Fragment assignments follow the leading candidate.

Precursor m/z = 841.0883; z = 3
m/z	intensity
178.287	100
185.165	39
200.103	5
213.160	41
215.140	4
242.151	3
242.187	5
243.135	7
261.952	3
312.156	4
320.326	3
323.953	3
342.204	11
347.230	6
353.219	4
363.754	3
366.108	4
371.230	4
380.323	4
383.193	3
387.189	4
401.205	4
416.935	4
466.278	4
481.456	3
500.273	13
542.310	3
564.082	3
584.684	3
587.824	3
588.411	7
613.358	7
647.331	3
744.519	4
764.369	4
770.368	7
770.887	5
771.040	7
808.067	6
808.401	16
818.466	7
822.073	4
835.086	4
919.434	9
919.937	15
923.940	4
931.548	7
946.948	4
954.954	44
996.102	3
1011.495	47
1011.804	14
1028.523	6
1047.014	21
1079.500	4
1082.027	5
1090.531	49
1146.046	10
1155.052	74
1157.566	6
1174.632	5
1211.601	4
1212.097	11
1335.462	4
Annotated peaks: 185.165 is a2+ | 213.160 is b2+ | 215.140 is internal LE-CO | 242.187 is internal LK | 243.135 is internal LE | 342.204 is b3+ | 347.230 is y3+ | 401.205 is internal LESA | 466.278 is y8++ | 500.273 is b5+ | 587.824 is y11++ | 588.411 is y5+ | 613.358 is b6+ | 770.368 is y22+++ | 770.887 is y14++ | 808.067 is y23+++ | 818.466 is y7+ | 835.086 is parent-H2O+++ | 919.434 is y17++ | 919.937 is y17++ iso1 | 931.548 is y8+ | 954.954 is y18++ | 1011.495 is y19++ | 1047.014 is y20++ | 1079.500 is b21-NH3++ | 1082.027 is y21-NH3++ | 1090.531 is y21++ | 1146.046 is y22-H2O++ | 1155.052 is y22++ | 1174.632 is y11+ | 1211.601 is y23++ | 1212.097 is y23++ iso1
Best candidate: VLESAIAN[Ammonia-loss]AEHNDGADIDDLKVTK (confidence 65%)
Precursor neutral mass: 2520.243 Da

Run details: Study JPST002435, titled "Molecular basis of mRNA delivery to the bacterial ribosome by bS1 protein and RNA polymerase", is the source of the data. Species: Escherichia coli. Sample conditions: fraction: peptide SEC fraction 7. Proteolysis was carried out with trypsin. Mass spectrometer: Orbitrap Fusion Lumos. Fragmentation method: HCD.